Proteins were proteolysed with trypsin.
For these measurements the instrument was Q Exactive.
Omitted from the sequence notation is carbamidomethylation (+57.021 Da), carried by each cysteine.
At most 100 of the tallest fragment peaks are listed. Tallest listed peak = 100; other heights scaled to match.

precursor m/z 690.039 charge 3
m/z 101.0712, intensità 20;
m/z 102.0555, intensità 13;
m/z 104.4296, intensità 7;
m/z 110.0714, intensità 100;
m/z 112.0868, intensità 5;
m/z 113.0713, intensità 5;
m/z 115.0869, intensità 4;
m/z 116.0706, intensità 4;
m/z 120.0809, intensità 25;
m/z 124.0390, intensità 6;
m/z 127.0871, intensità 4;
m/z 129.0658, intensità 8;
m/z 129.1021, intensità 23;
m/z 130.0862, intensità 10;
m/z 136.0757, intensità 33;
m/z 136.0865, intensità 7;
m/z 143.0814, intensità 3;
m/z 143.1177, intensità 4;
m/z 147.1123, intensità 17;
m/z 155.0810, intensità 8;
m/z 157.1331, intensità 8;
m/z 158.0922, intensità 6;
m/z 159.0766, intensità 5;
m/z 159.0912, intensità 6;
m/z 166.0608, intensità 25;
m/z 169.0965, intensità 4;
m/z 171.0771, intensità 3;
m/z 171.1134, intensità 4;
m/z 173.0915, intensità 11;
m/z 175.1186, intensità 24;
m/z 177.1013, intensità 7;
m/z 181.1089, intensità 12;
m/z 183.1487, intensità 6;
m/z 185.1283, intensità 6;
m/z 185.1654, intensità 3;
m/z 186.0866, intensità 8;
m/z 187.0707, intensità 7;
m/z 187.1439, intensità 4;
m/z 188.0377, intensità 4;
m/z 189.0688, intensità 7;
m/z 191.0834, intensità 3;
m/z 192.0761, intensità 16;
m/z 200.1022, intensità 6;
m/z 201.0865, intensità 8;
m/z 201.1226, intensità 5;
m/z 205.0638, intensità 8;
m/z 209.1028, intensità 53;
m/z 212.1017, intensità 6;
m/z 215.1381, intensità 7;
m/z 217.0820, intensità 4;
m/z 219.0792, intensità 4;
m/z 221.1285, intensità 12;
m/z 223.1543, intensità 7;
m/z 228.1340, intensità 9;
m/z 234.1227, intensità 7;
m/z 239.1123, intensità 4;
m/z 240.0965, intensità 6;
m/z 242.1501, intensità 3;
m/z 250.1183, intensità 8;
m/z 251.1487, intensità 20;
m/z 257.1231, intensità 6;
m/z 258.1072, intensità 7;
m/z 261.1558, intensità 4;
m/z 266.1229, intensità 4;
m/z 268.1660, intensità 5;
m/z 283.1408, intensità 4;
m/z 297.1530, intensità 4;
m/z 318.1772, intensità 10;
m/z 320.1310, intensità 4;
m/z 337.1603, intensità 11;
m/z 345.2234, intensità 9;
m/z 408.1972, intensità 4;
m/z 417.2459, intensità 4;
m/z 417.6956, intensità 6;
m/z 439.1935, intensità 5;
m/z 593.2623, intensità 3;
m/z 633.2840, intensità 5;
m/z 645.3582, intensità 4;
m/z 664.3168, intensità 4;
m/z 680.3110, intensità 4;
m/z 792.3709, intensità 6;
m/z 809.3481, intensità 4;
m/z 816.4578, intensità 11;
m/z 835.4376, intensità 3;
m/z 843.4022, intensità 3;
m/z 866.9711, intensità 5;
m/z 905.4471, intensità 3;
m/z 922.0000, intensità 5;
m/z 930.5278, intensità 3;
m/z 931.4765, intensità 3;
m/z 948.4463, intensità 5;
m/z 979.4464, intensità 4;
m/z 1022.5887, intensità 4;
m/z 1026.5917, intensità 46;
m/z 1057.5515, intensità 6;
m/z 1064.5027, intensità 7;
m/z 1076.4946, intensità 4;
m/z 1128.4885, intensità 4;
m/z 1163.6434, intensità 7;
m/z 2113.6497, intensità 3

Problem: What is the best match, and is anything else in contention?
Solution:
- AHQAGQAQLHPLGALTEGLR 99%

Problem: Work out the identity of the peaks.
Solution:
- imm. Q, 101.0712
- imm. E, 102.0555
- imm. H, 110.0714
- imm. R-NH3, 112.0868
- y1-NH3, 158.0922
- y1, 175.1186
- a2, 181.1089
- b2, 209.1028
- int LGA, 242.1501
- int QAG, 257.1231
- int PLG, 268.1660
- b3-NH3, 320.1310
- b3, 337.1603
- y3, 345.2234
- b4, 408.1972
- b7, 664.3168
- b8, 792.3709
- y8, 816.4578
- b9, 905.4471
- y18-NH3^2+, 922.0000
- y10, 1026.5917
- y11, 1163.6434

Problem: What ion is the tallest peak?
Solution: Peak at m/z 110.0714, assigned imm. H: the immonium ion of histidine.